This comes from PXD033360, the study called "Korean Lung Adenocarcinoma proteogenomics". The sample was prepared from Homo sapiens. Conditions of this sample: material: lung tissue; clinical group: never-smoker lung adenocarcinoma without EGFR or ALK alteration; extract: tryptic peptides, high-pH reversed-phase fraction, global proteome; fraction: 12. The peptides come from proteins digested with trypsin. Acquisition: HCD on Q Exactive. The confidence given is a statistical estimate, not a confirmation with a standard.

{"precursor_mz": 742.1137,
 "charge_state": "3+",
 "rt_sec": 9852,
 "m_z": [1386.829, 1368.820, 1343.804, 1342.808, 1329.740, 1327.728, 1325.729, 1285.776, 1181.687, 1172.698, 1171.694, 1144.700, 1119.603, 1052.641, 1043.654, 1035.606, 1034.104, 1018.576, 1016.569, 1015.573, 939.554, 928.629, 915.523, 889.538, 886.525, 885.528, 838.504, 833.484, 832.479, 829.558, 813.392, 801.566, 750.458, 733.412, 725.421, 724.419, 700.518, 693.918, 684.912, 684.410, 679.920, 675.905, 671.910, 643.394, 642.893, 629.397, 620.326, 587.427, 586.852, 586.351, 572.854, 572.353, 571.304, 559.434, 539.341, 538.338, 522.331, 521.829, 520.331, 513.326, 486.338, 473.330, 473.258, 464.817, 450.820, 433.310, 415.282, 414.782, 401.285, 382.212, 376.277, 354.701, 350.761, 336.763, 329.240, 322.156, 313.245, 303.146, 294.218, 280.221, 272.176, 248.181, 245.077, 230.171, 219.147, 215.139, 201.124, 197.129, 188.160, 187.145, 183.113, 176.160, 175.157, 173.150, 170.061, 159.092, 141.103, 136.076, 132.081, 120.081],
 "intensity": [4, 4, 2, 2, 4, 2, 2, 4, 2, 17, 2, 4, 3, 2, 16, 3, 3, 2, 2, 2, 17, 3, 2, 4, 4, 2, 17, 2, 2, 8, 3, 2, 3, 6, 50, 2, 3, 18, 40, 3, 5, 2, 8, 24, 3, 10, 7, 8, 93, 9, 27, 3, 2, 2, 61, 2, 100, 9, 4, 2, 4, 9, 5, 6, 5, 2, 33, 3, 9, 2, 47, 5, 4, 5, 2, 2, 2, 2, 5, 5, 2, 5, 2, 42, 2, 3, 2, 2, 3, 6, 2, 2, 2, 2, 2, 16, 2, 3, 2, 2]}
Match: (tmt)-K(tmt)LEVDEITLWYK(tmt) (confidence 99%)
PTMs: a TMT 6/10/11-plex tag on the N-terminus, a TMT 6/10/11-plex tag on K1 and a TMT 6/10/11-plex tag on K12; Calculated monoisotopic mass: 2223.3123 Da; Source protein: Prolyl endopeptidase FAP (FAP, Q12884); Protein positions: 510-521; Measured neutral mass: 2223.319 Da; Residues the ladder does not order: none
Fragment assignments:
imm. Y: 136.076
imm. W: 159.092
int. IT-CO: 187.145
int. IT-H2O: 197.129
int. IT: 215.139
intact tag: 230.171
int. DE: 245.077
b1++: 294.218
b2++: 350.761
y3-NH3++: 354.701
y1: 376.277
b3++: 415.282
b4++: 464.817
b5-H2O++: 513.326
b5++: 522.331
y2: 539.341
a1: 559.434
b6++: 586.852
b1: 587.427
b7++: 643.394
b8-H2O++: 684.912
b8++: 693.918
b2: 700.518
y3: 725.421
b9++: 750.458
a3: 801.566
b3: 829.558
y4: 838.504
b4: 928.629
y5: 939.554
y6-NH3: 1035.606
b5: 1043.654
y6: 1052.641
a6: 1144.700
b6: 1172.698
y7: 1181.687
b7: 1285.776
b8-H2O: 1368.820
b8: 1386.829